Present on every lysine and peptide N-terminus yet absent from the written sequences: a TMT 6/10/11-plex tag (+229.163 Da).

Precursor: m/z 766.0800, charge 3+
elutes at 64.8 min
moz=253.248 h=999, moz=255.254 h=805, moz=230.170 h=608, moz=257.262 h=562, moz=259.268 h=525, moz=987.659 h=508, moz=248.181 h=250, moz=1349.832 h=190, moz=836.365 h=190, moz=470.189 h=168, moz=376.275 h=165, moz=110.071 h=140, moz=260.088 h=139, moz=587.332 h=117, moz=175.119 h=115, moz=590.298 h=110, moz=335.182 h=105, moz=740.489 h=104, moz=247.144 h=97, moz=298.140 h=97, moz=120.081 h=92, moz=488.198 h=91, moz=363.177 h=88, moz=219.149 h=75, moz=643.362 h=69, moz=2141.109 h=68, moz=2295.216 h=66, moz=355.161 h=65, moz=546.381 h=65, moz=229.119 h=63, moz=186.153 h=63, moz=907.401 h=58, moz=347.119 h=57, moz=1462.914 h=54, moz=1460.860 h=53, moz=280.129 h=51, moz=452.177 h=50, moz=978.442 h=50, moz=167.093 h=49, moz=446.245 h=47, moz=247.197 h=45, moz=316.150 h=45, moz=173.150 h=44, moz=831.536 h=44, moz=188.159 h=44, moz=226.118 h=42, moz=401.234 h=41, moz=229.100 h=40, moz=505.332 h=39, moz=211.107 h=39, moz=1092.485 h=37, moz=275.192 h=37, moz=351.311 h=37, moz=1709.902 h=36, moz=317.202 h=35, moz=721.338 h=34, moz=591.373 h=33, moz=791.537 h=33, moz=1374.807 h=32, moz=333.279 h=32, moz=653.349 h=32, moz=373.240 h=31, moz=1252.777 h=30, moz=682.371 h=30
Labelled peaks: 230.170 intact tag, 836.365 b6, 587.332 y5, 175.119 y1, 590.298 b4, 120.081 immonium F, 907.401 b7, 1460.860 y11, 978.442 b8, 446.245 b2, 1092.485 b9, 1709.902 b12, 317.202 b1, 721.338 b5
Proposed peptide: SEGSMDAANLFKPMLAR, probability 0.90
Mods: only the fixed ones
Elemental formula: C94[13C]8H168N24[15N]2O29S2
Intensity explained: 19%
Source protein: Chaperone protein ClpB1 (KIW84_041651, A0A9D4XAN9)
Location: 290-306
Precursor neutral mass: 2295.218 Da

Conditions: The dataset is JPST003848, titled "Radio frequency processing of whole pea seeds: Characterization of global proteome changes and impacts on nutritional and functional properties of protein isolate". The sample originates from Lathyrus oleraceus subsp. oleraceus. Recorded for this sample: material: seed protein isolate. Proteolytic enzyme: trypsin. Instrument used: Q Exactive.